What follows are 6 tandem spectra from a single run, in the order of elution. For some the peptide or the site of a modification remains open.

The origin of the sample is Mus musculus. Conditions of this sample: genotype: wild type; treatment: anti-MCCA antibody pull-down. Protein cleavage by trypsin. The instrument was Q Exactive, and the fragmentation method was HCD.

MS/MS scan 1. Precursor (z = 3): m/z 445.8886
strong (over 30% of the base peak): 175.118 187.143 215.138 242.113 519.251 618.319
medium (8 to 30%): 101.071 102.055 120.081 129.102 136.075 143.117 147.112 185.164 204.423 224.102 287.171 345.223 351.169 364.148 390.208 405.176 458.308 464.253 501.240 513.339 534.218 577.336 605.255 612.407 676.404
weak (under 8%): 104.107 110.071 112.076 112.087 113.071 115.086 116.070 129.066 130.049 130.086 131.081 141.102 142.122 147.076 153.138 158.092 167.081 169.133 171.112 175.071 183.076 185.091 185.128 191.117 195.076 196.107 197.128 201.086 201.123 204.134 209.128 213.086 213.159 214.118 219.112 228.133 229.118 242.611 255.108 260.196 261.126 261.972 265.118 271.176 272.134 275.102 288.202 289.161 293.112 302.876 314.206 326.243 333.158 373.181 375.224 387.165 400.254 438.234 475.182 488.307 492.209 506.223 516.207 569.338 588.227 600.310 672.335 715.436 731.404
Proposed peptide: [Acetyl]-AQYEALVETNR, 85%
Modifications: acetylation on the N-terminus; Molecular formula: C57H90N16O21; Order not shown by the fragments: A1-Q2
Annotation:
175.118,y1 +R
289.161,y2 +N
390.208,y3 +T
519.251,y4 +E
618.319,y5 +V
731.404,y6 +L
242.113,b2 +[Acetyl]-AQ
405.176,b3 +Y
534.218,b4 +E
605.255,b5 +A
158.092,y1-NH3
272.134,y2-NH3
373.181,y3-NH3
501.240,y4-H2O
600.310,y5-H2O
224.102,b2-H2O
387.165,b3-H2O
516.207,b4-H2O
588.227,b5-NH3
214.118,a2
506.223,a4
364.148,internal YEA
492.209,internal QYEA
101.071,immonium Q
102.055,immonium E
112.087,immonium R-NH3
136.075,immonium Y

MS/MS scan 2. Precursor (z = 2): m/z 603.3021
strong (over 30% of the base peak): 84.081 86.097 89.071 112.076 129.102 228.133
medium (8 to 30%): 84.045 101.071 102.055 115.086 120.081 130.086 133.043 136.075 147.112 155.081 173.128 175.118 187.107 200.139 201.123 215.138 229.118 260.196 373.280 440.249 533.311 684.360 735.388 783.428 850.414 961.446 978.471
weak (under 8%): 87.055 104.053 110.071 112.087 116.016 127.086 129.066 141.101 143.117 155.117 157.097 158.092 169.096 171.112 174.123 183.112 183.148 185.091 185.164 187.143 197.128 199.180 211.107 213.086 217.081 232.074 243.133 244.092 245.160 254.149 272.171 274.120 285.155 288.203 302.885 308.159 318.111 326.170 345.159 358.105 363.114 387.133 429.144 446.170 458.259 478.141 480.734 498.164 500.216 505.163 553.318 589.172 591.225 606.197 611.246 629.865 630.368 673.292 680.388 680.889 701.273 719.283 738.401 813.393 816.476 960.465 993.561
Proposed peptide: AK[Formyl]QDMAC[Carbamidomethyl]LLK, 85%
Modifications: formylation on K2 and carbamidomethylation on C7; Molecular formula: C50H88N14O16S2; Order not shown by the fragments: A1-K2, M5-A6
Annotation:
147.112,y1 +K
260.196,y2 +L
373.280,y3 +L
533.311,y4 +C[Carbamidomethyl]
735.388,y6 +MA
850.414,y7 +D
978.471,y8 +Q
228.133,b2 +AK[Formyl]
673.292,b6
129.102,y1-H2O
130.086,y1-NH3
960.465,y8-H2O
961.446,y8-NH3
480.734,y8-H2O++
211.107,b2-NH3
200.139,a2
318.111,internal DMA
345.159,internal AC[Carbamidomethyl]L
363.114,internal MAC[Carbamidomethyl]
446.170,internal QDMA
478.141,internal DMAC[Carbamidomethyl]
84.045,immonium Q-NH3
84.081,immonium K-NH3
86.097,immonium L/I
101.071,immonium Q
104.053,immonium M
133.043,immonium C(cam)

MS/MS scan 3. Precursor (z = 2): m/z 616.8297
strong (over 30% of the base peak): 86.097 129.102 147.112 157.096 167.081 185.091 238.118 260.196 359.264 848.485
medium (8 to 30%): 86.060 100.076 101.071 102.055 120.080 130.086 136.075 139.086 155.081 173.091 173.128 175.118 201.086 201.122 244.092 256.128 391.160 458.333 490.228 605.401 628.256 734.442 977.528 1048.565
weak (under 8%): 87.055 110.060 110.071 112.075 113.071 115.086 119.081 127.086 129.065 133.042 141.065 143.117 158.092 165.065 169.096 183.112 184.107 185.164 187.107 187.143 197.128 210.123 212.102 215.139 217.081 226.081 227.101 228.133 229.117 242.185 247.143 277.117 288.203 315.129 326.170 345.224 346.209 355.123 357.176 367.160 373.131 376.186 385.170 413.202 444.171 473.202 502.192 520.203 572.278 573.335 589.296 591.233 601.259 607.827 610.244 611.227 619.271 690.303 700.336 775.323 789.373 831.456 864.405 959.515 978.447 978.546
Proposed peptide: TT[Dehydrated]AENEFVVLK, 65%; else T[Dehydrated]TAENEFVVLK, 20%
The site of the modification is ambiguous.
Source protein: Keratin, type II cytoskeletal 73 (Krt73, Q6NXH9); Protein positions: 229-239
Annotation (first sequence):
147.112,y1 +K
260.196,y2 +L
359.264,y3 +V
458.333,y4 +V
605.401,y5 +F
734.442,y6 +E
848.485,y7 +N
977.528,y8 +E
1048.565,y9 +A
185.091,b2 +TT[Dehydrated]
256.128,b3 +A
385.170,b4 +E
628.256,b6 +NE
775.323,b7 +F
129.102,y1-H2O
130.086,y1-NH3
242.185,y2-H2O
831.456,y7-NH3
959.515,y8-H2O
167.081,b2-H2O
238.118,b3-H2O
367.160,b4-H2O
610.244,b6-H2O
611.227,b6-NH3
157.096,a2
228.133,a3
357.176,a4
607.827,prec-H2O++
127.086,internal T[Dehydrated]A-CO
155.081,internal T[Dehydrated]A
173.091,internal AE-CO
201.086,internal AE
226.081,internal EN-H2O
244.092,internal EN
247.143,internal FV
277.117,internal EF
315.129,internal AEN
346.209,internal FVV
355.123,internal ENE-H2O
373.131,internal ENE
376.186,internal EFV
391.160,internal NEF
444.171,internal AENE
490.228,internal NEFV
520.203,internal ENEF
86.097,immonium L/I
87.055,immonium N
102.055,immonium E
120.080,immonium F

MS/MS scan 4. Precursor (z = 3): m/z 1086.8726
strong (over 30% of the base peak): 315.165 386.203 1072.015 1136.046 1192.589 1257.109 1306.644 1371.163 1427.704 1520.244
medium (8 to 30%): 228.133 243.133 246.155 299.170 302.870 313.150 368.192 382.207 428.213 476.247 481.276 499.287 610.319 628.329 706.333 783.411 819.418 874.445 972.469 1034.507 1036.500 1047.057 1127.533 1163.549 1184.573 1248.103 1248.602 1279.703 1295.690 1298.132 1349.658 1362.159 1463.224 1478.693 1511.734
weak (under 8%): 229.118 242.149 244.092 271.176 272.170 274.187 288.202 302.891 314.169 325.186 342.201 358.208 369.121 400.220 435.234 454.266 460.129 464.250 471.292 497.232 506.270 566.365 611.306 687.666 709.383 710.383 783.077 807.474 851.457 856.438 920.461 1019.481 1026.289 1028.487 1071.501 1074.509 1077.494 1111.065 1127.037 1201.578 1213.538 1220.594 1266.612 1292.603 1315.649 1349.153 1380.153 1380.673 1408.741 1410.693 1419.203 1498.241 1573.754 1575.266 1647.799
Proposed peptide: TVNALEIELQAQHSM[Oxidation]RNSLESTLAETEAR via the M+1 peak, 80%
Annotation:
246.155,y2 +AR
476.247,y4 +TE
1306.644,y12
1315.649,y23++
1380.153,y24++ +E
315.165,b3 +TVN
386.203,b4 +A
499.287,b5 +L
628.329,b6 +E
1184.573,b21++
1371.163,y24-H2O++
1427.704,y25-H2O++
1463.224,y26-H2O++
1520.244,y27-H2O++
368.192,b4-H2O
481.276,b5-H2O
611.306,b6-NH3
358.208,a4
471.292,a5
299.170,internal NAL
314.169,internal ALE
428.213,internal NALE

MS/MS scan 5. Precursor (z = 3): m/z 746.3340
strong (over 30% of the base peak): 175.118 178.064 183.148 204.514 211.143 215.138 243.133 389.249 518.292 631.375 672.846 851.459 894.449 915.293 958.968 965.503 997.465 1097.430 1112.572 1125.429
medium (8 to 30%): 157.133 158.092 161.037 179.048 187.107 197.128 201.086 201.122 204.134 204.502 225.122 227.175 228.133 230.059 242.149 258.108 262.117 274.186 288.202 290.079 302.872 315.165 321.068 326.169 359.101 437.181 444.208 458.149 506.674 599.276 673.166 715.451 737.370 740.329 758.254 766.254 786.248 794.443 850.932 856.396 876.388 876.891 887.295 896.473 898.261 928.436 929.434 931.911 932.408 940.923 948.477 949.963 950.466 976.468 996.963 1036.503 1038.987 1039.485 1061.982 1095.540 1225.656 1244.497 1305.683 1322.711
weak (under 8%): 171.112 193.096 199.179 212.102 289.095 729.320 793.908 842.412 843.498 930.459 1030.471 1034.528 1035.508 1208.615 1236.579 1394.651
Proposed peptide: C[Carbamidomethyl]C[Carbamidomethyl]ESNLEPLFNGYIETLR and a sodium ion in place of a proton (+21.982 Da), position not fixed by the fragments, 90%
Annotation:
175.118,y1 +R
288.202,y2 +L
389.249,y3 +T
518.292,y4 +E
631.375,y5 +I
794.443,y6 +Y
851.459,y7 +G
965.503,y8 +N
1112.572,y9 +F
1225.656,y10 +L
1322.711,y11 +P
737.370,y12++ +E[Cation:Na]
793.908,y13++ +L
850.932,y14++ +N
894.449,y15++ +S
958.968,y16++ +E
1038.987,y17++ +C[Carbamidomethyl]
321.068,b2 +C[Carbamidomethyl]C[Carbamidomethyl]
915.293,b7
1125.429,b9 +PL
158.092,y1-NH3
948.477,y8-NH3
1095.540,y9-NH3
1305.683,y11-NH3
842.412,y14-NH3++
949.963,y16-H2O++
1030.471,y17-NH3++
898.261,b7-NH3
887.295,a7
1097.430,a9
740.329,prec-H2O+++
183.148,internal PL-CO
197.128,internal TL-H2O
211.143,internal PL
215.138,internal TL
225.122,internal IE-H2O
228.133,internal NL
243.133,internal IE
262.117,internal FN
290.079,internal C[Carbamidomethyl]E
315.165,internal SNL
444.208,internal ESNL
950.466,y16-H2O++ isotope
1039.485,y17++ isotope

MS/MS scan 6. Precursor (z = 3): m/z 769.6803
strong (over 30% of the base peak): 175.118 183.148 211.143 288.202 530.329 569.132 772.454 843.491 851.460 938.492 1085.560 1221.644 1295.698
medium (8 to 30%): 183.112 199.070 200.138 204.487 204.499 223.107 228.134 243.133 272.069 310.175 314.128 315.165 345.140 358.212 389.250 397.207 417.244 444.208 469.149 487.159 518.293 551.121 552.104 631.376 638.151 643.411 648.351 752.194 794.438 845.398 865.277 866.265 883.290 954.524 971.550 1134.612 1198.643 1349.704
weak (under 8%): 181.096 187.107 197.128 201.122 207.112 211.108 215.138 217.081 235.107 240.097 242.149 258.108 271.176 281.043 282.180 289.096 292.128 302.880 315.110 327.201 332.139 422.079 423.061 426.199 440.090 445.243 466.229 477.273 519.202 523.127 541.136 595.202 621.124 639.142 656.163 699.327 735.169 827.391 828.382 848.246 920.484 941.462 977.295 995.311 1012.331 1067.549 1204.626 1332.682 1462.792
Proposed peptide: QC[Carbamidomethyl]C[Trioxidation]ESNLEPLFSGYIETLR, 90%
Modifications: carbamidomethylation on C2 and trioxidation on C3; Molecular formula: C97H151N25O36S2; Order not shown by the fragments: Q1-C2, N6-L7
Annotation:
175.118,y1 +R
288.202,y2 +L
389.250,y3 +T
518.293,y4 +E
631.376,y5 +I
794.438,y6 +Y
851.460,y7 +G
938.492,y8 +S
1085.560,y9 +F
1198.643,y10 +L
1295.698,y11 +P
648.351,y11++
289.096,b2 +QC[Carbamidomethyl]
440.090,b3 +C[Trioxidation]
569.132,b4 +E
656.163,b5 +S
883.290,b7 +NL
1012.331,b8 +E
271.176,y2-NH3
920.484,y8-H2O
1067.549,y9-H2O
272.069,b2-NH3
422.079,b3-H2O
423.061,b3-NH3
551.121,b4-H2O
552.104,b4-NH3
638.151,b5-H2O
639.142,b5-NH3
752.194,b6-H2O
865.277,b7-H2O
866.265,b7-NH3
995.311,b8-NH3
541.136,a4
183.148,internal PL-CO
197.128,internal TL-H2O
199.070,internal ES-H2O
200.138,internal NL-CO
207.112,internal FS-CO
211.143,internal PL
215.138,internal TL
217.081,internal ES
228.134,internal NL
235.107,internal FS
243.133,internal LE
281.043,internal C[Trioxidation]E
292.128,internal FSG
315.165,internal SNL
358.212,internal PLF
444.208,internal ESNL
445.243,internal PLFS